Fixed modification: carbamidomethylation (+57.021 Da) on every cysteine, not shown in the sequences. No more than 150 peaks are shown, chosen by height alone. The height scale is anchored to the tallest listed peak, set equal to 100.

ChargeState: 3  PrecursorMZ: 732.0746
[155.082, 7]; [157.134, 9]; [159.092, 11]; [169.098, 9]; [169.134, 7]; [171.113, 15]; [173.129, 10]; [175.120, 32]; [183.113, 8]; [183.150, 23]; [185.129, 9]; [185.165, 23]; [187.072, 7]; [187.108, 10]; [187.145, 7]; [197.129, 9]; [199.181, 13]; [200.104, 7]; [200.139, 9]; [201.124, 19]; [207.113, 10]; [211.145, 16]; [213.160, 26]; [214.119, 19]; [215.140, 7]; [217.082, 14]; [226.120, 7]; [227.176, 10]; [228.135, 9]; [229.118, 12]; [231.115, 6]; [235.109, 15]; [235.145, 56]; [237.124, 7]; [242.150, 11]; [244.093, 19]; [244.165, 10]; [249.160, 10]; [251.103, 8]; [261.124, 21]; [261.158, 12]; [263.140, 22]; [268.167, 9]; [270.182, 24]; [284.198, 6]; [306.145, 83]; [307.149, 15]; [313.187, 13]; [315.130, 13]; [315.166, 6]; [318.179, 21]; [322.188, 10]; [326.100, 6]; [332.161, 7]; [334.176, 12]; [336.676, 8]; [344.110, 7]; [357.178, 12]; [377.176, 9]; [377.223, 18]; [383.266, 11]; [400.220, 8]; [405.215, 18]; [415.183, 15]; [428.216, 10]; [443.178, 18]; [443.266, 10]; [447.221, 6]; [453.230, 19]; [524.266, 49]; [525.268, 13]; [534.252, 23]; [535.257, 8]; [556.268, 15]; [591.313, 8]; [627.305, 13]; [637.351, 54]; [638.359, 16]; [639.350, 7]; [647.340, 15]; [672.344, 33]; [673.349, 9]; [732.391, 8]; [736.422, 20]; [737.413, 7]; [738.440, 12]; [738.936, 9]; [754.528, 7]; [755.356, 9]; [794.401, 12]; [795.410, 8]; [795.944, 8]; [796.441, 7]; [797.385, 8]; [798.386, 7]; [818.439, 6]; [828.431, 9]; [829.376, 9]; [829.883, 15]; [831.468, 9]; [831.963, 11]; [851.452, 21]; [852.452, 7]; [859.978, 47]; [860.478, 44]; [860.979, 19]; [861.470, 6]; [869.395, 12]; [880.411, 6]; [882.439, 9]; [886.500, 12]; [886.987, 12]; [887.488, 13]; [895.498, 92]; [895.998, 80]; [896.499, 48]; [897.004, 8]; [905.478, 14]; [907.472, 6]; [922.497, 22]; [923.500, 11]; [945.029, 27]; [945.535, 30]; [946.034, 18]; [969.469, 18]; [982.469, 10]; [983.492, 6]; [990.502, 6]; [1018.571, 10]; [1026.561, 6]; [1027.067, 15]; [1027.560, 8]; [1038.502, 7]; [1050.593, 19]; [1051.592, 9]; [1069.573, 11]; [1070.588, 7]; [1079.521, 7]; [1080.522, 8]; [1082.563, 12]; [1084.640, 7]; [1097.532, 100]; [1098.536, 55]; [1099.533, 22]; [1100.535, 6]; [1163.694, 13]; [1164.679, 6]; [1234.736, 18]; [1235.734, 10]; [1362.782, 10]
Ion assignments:
y2	261.158
y3	318.179
y4	447.221
y5	534.252
y6	647.340
y7	794.401
y8	922.497
y9	1050.593
y10	1163.694
y11	1234.736
y12	1362.782
y13²⁺	738.440
y14²⁺	795.944
y15²⁺	831.468
y16²⁺	859.978
y17²⁺	895.498
y18²⁺	945.029
y19²⁺	1026.561
b3	306.145
b4	405.215
y6-H2O²⁺	315.166
y8-NH3	905.478
y16-NH3²⁺	851.452
y17-H2O²⁺	886.500
y17-NH3²⁺	886.987
a4	377.223
AGA internal	200.104
VAG internal	228.135
GAD internal	244.093
LQA internal	313.187
AGAD internal	315.130
AYV internal	334.176
DLQ internal	357.178
ADLQ internal	428.216
b3 isotope	307.149
y5 isotope	535.257
y13²⁺ isotope	738.936
y7 isotope	795.410
y14²⁺ isotope	796.441
y15²⁺ isotope	831.963
y16²⁺ isotope	860.478
y16²⁺ 2nd isotope	860.979
y17-NH3²⁺ isotope	887.488
y17²⁺ isotope	895.998
y17²⁺ 2nd isotope	896.499
y17²⁺ 3rd isotope	897.004
y8 isotope	923.500
y18²⁺ isotope	945.535
y18²⁺ 2nd isotope	946.034
y19²⁺ isotope	1027.067
y19²⁺ 2nd isotope	1027.560
y9 isotope	1051.592
y11 isotope	1235.734
Potential peptides:
  AAYVAGADLQALKKFISEGNK [0.99]
Mods: none | Elemental formula: C99H160N26O30 | Matched intensity: 43% | Observed mass: 2193.202 Da | Stretches of unproven order: N20-K21

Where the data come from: The digestion used trypsin. Data were collected on Q Exactive.